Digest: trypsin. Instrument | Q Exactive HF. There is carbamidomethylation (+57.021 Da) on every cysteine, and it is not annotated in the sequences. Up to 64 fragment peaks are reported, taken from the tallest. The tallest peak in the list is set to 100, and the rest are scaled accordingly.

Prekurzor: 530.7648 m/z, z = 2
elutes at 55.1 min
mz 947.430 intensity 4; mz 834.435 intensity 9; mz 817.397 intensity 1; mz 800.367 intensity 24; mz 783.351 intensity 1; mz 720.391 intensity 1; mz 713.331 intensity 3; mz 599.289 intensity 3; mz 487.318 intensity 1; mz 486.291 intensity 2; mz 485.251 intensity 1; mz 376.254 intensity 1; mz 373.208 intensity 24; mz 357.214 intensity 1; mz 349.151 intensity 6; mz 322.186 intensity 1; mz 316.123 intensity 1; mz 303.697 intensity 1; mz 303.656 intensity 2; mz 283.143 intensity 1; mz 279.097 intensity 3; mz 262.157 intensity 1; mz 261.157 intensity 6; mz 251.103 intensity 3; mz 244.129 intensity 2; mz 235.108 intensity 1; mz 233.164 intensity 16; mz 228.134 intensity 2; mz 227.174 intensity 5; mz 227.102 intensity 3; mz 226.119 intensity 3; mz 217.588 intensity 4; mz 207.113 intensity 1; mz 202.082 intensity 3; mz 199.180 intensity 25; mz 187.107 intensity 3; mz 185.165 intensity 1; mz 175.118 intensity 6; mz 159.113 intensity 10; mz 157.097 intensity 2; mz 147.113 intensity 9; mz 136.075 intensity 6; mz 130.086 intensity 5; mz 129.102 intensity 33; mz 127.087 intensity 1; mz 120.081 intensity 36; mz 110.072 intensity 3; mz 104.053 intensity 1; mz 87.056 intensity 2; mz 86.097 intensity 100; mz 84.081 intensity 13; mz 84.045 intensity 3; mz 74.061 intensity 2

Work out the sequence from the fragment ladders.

Precursor m/z 530.7648, charge 2+, neutral mass 1059.515 Da.

The y ions, taken from the C-terminus, build up from water plus a proton (19.018):
y1 175.118: +156.100 = R
y2 322.186: +147.068 = F
y3 485.251: +163.065 = Y
y4 599.289: +114.038 = N
y5 713.331: +114.042 = N
y6 800.367: +87.036 = S
y7 947.430: +147.063 = F
Delta (MH+ - last y): 113.09 = L/I

LFSNNYFR is the matched peptide, and its calculated mass is 1059.514 Da. Telling L from I takes more than these masses.

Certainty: 0.99
Marked peaks: y1 +R = 175.118; y2 +F = 322.186; y3 +Y = 485.251; y4 +N = 599.289; y5 +N = 713.331; y6 +S = 800.367; y7 +F = 947.430; b2 +LF = 261.157; y6-NH3 = 783.351; a2 = 233.164; internal SN = 202.082; internal FS-CO = 207.113; internal FS = 235.108; internal SNN = 316.123; internal FSN = 349.151; imm(L/I) = 86.097; imm(N) = 87.056; imm(F) = 120.081; imm(Y) = 136.075